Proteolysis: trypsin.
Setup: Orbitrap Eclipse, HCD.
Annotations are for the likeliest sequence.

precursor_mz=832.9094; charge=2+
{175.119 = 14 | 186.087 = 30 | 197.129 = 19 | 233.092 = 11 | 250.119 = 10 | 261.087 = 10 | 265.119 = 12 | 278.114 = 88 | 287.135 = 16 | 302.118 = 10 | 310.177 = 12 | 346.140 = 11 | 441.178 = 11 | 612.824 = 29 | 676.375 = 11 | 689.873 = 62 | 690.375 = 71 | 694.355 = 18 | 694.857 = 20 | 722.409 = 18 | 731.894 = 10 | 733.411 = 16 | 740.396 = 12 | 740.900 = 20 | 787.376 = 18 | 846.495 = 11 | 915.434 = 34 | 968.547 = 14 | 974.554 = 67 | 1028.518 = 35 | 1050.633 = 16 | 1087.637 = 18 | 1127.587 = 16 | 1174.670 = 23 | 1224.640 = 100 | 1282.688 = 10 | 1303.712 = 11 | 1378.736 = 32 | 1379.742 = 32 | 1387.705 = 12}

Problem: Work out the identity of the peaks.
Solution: 175.119 y1 +R | 787.376 y6 | 915.434 y7 +Q | 1028.518 y8 +I | 1127.587 y9 +V | 1224.640 y10 +P | 612.824 y10++ | 1387.705 y11 +Y | 694.355 y11++ | 278.114 b2 +YN | 441.178 b3 +Y | 261.087 b2-NH3 | 250.119 a2 | 694.857 y11++ iso1

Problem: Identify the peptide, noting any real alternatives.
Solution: YNYPVIQNFYTSR
Match confidence: 0.99
Other possibilities: none